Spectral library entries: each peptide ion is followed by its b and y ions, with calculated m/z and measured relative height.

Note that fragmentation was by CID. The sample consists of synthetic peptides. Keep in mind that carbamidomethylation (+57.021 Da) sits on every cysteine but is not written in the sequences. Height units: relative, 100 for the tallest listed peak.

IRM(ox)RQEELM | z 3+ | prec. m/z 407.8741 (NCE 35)
mz:150.058 h:8 label:y1;
mz:209.118 h:1 label:b3^2+;
mz:263.142 h:1 label:y2;
mz:270.192 h:1 label:b2;
mz:287.168 h:1 label:b4^2+;
mz:351.197 h:3 label:b5^2+;
mz:392.185 h:5 label:y3;
mz:403.197 h:1 label:y6^2+;
mz:415.719 h:1 label:b6^2+;
mz:417.228 h:1 label:b3;
mz:480.240 h:6 label:b7^2+;
mz:521.228 h:1 label:y4;
mz:536.782 h:100 label:b8^2+;
mz:554.766 h:1 label:y8^2+;
mz:573.329 h:1 label:b4;
mz:649.286 h:1 label:y5;
mz:701.388 h:1 label:b5;
mz:805.387 h:1 label:y6;
mz:959.473 h:1 label:b7

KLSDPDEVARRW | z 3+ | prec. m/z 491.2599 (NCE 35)
mz:181.103 h:1 label:y2^2+;
mz:205.097 h:1 label:y1;
mz:222.626 h:1 label:b4^2+;
mz:242.186 h:1 label:b2;
mz:294.672 h:1 label:y4^2+;
mz:329.218 h:1 label:b3;
mz:344.206 h:9 label:y5^2+;
mz:361.198 h:1 label:y2;
mz:408.727 h:57 label:y6^2+;
mz:442.722 h:1 label:b8^2+;
mz:444.245 h:25 label:b4;
mz:466.241 h:1 label:y7^2+;
mz:478.240 h:1 label:b9^2+;
mz:514.767 h:100 label:y8^2+;
mz:517.299 h:1 label:y3;
mz:541.298 h:1 label:b5;
mz:556.291 h:1 label:b10^2+;
mz:572.281 h:7 label:y9^2+;
mz:615.797 h:68 label:y10^2+;
mz:634.341 h:2 label:b11^2+;
mz:656.325 h:11 label:b6;
mz:672.339 h:84 label:y11^2+;
mz:687.405 h:1 label:y5;
mz:785.368 h:2 label:b7;
mz:816.448 h:1 label:y6;
mz:884.436 h:1 label:b8

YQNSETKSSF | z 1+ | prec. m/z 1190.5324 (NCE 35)
mz:406.172 h:7 label:b3;
mz:468.245 h:19 label:y4;
mz:493.204 h:4 label:b4;
mz:569.293 h:39 label:y5;
mz:622.247 h:16 label:b5;
mz:698.336 h:5 label:y6;
mz:723.294 h:28 label:b6;
mz:785.368 h:13 label:y7;
mz:851.389 h:36 label:b7;
mz:899.411 h:31 label:y8;
mz:938.421 h:100 label:b8;
mz:1025.453 h:80 label:b9;
mz:1027.469 h:3 label:y9

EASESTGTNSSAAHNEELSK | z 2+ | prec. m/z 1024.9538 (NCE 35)
mz:347.229 h:4 label:y3;
mz:605.241 h:19 label:b6;
mz:605.314 h:19 label:y5;
mz:719.357 h:23 label:y6;
mz:722.800 h:12 label:b15^2+;
mz:722.837 h:12 label:y14^2+;
mz:763.310 h:4 label:b8;
mz:773.361 h:7 label:y15^2+;
mz:816.877 h:50 label:y16^2+;
mz:856.416 h:46 label:y7;
mz:881.398 h:19 label:y17^2+;
mz:924.914 h:55 label:y18^2+;
mz:927.453 h:37 label:y8;
mz:951.901 h:66 label:b19^2+;
mz:960.432 h:26 label:y19^2+;
mz:964.385 h:8 label:b10;
mz:998.490 h:100 label:y9;
mz:1172.554 h:14 label:y11;
mz:1330.551 h:22 label:b14;
mz:1387.645 h:19 label:y13;
mz:1444.594 h:46 label:b15;
mz:1444.666 h:46 label:y14;
mz:1545.714 h:9 label:y15;
mz:1632.746 h:5 label:y16;
mz:1702.679 h:9 label:b17;
mz:1815.763 h:19 label:b18

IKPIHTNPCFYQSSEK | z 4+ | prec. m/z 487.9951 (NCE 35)
mz:138.581 h:1 label:y2^2+;
mz:147.113 h:1 label:y1;
mz:170.123 h:1 label:b3^2+;
mz:182.097 h:1 label:y3^2+;
mz:197.132 h:1 label:b5^3+;
mz:225.613 h:1 label:y4^2+;
mz:230.815 h:1 label:b6^3+;
mz:242.186 h:3 label:b2;
mz:276.155 h:1 label:y2;
mz:289.643 h:4 label:y5^2+;
mz:295.195 h:1 label:b5^2+;
mz:339.239 h:1 label:b3;
mz:345.719 h:4 label:b6^2+;
mz:354.524 h:3 label:b9^3+;
mz:363.187 h:8 label:y3;
mz:371.174 h:11 label:y6^2+;
mz:402.740 h:6 label:b7^2+;
mz:444.709 h:4 label:y7^2+;
mz:450.219 h:43 label:y4;
mz:451.266 h:11 label:b8^2+;
mz:452.323 h:4 label:b4;
mz:499.886 h:1 label:y12^3+;
mz:500.587 h:11 label:b12^3+;
mz:531.282 h:31 label:b9^2+;
mz:537.580 h:1 label:y13^3+;
mz:558.608 h:1 label:b14^3+;
mz:569.931 h:4 label:y14^3+;
mz:573.250 h:3 label:y9^2+;
mz:578.278 h:60 label:y5;
mz:589.382 h:1 label:b5;
mz:601.623 h:1 label:b15^3+;
mz:604.816 h:100 label:b10^2+;
mz:680.796 h:1 label:y11^2+;
mz:686.348 h:29 label:b11^2+;
mz:690.430 h:1 label:b6;
mz:741.341 h:16 label:y6;
mz:749.325 h:1 label:y12^2+;
mz:750.377 h:4 label:b12^2+;
mz:804.473 h:1 label:b7;
mz:854.393 h:1 label:y14^2+;
mz:888.410 h:4 label:y7;
mz:901.525 h:1 label:b8;
mz:918.441 h:1 label:y15^2+;
mz:1048.440 h:1 label:y8;
mz:1145.493 h:1 label:y9;
mz:1259.536 h:1 label:y10

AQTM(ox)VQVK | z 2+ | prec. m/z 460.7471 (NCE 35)
mz:147.113 h:16 label:y1;
mz:200.103 h:29 label:b2;
mz:237.158 h:1 label:y4^2+;
mz:246.181 h:7 label:y2;
mz:301.151 h:5 label:b3;
mz:361.199 h:10 label:y6^2+;
mz:374.240 h:14 label:y3;
mz:425.229 h:15 label:y7^2+;
mz:448.186 h:24 label:b4;
mz:473.308 h:6 label:y4;
mz:547.254 h:11 label:b5;
mz:620.344 h:21 label:y5;
mz:675.313 h:7 label:b6;
mz:721.391 h:100 label:y6;
mz:774.381 h:24 label:b7;
mz:849.450 h:1 label:y7